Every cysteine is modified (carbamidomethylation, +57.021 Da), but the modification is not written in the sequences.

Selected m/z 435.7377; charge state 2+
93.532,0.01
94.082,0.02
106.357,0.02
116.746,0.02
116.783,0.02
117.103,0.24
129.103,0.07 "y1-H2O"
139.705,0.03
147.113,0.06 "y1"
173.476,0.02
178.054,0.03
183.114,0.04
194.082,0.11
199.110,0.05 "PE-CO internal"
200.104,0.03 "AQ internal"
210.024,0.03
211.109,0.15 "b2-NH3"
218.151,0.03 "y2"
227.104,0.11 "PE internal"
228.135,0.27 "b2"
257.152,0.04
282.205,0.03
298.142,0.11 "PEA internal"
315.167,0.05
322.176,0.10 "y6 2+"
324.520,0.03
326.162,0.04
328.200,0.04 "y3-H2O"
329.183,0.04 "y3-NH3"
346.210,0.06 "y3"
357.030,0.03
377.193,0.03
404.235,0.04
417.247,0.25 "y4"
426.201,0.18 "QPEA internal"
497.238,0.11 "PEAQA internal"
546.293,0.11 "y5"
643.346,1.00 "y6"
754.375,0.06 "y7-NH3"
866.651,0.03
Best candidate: VQPEAQAK 99%
Mods: none
Error: +0.2 ppm
Intensity explained: 75%
Bonds covered: 6 of 7
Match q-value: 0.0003
Source protein: Proteasome activator complex subunit 1 (PSME1, Q06323)
Position in protein: 6-13
Protein's organism: Homo sapiens
Measured neutral mass: 869.461 Da
Order taken from the database: V1-Q2

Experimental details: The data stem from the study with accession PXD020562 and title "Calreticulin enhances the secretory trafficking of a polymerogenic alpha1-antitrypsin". The sample was obtained from Homo sapiens. Conditions of this sample: strain: Huh7.5; material: hepatoma cells; treatment: transfected with eYFP-ATZ; extract: GFP-Trap pull-down of eYFP-ATZ. The peptides result from digestion with trypsin. Frag. method: HCD.